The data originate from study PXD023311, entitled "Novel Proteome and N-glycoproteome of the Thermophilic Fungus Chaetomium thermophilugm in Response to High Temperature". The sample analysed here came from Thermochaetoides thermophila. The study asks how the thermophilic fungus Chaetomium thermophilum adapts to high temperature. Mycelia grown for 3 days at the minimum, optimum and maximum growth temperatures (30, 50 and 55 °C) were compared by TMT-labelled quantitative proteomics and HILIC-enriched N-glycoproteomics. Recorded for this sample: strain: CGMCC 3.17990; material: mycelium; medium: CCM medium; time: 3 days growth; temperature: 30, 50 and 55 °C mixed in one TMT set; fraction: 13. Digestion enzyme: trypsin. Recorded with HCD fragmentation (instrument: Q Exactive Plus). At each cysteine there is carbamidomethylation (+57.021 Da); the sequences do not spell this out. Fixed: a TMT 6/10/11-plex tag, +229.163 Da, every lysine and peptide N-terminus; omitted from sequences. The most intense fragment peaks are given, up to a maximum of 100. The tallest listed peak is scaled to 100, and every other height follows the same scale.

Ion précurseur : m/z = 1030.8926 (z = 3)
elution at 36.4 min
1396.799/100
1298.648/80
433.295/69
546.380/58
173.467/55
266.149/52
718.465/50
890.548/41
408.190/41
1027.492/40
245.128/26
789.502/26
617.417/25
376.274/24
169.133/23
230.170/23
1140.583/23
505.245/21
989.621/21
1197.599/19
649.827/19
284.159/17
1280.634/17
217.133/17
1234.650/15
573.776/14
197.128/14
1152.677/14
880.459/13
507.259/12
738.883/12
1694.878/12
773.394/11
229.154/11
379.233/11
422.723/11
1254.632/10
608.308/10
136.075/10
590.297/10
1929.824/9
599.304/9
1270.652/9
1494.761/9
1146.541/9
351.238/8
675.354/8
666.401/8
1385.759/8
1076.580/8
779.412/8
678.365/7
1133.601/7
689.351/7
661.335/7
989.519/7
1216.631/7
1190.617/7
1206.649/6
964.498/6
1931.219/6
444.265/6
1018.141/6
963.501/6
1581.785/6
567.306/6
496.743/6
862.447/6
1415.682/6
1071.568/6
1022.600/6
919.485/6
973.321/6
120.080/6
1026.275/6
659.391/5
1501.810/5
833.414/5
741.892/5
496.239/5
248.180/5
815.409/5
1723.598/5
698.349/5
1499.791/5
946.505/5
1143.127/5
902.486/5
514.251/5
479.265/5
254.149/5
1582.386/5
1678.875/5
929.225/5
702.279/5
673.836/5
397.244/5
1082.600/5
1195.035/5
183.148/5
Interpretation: VDFSTTM[Oxidation]LGTPVSIPFYVTATALGK
How sure: very high
Other contenders: n/a
PTMs: oxidation on M7
Molecular formula: C137[13C]8H230N28[15N]2O41S
Calculated mass: 3089.6765 Da
Cleavages seen: 20 of 24
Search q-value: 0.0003
From protein: L-lactate dehydrogenase (cytochrome) (CTHT_0032370, G0S561)
Residues: 164-188
Fragment matches: 376.274 (y1), 433.295 (y2), 546.380 (y3), 617.417 (y4), 718.465 (y5), 789.502 (y6), 890.548 (y7), 989.621 (y8), 1152.677 (y9), 1396.799 (y11), 444.265 (b2), 678.365 (b4), 779.412 (b5), 880.459 (b6), 1027.492 (b7), 1140.583 (b8), 1197.599 (b9), 1298.648 (b10), 1494.761 (b12), 1581.785 (b13), 1694.878 (b14), 862.447 (b6-H2O), 963.501 (b7-CH4SO), 1076.580 (b8-CH4SO), 1133.601 (b9-CH4SO), 1234.650 (b10-CH4SO), 1280.634 (b10-H2O), 1270.652 (a10), 169.133 (int PV-CO), 197.128 (int PV), 217.133 (int PF-CO), 245.128 (int PF), 266.149 (int PVS-H2O), 284.159 (int PVS), 397.244 (int PVSI), 408.190 (int PFY), 507.259 (int PFYV), 608.308 (int PFYVT), 120.080 (immonium F), 136.075 (immonium Y), 230.170 (intact tag), 964.498 (b7-CH4SO iso1)